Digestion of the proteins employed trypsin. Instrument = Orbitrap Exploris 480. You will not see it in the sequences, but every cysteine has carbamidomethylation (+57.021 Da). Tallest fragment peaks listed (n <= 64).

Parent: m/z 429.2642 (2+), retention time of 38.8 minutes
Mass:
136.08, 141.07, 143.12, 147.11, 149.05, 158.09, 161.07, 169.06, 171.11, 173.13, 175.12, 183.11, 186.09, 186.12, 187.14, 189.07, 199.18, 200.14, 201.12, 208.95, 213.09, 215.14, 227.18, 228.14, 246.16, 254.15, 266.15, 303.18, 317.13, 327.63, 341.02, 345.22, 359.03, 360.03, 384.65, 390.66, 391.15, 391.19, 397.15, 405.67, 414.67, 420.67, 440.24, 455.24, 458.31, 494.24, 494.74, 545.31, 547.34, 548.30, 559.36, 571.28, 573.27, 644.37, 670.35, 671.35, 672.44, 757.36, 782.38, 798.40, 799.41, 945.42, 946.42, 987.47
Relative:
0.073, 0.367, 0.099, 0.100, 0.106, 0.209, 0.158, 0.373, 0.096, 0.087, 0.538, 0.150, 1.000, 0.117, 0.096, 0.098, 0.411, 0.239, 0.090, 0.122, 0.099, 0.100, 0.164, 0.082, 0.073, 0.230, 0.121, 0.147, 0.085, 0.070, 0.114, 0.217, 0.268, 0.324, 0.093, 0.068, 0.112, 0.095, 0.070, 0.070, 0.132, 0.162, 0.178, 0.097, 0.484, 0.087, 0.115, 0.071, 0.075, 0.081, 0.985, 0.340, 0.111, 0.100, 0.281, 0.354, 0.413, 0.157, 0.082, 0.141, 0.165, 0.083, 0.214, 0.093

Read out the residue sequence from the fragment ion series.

For precursor m/z 429.2642 and charge 2+: neutral mass 856.514 Da.

y ions read from the C-terminal end; the starting point is water plus a proton (19.018):
y1 175.12: +156.10 = R
y2 246.16: +71.04 = A
y3 345.22: +99.06 = V
y4 458.31: +113.09 = L/I
y5 559.36: +101.05 = T
y6 672.44: +113.08 = L/I
Going from the last y ion to the whole peptide (MH+): 185.08 = a gap, perhaps A + N, or G + Q

Sequence with mass gaps: [185.08 Da]LTLVAR. Any L could be I.

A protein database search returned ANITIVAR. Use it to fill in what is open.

185.08: AN, 185.080 by calculation
The whole peptide comes to 856.513 Da, against 856.514 measured.

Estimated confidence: very strong, 99%
Marked peaks: 158.09: a2; 169.06: b2-NH3; 175.12: y1; 186.09: b2; 246.16: y2; 345.22: y3; 458.31: y4; 559.36: y5; 672.44: y6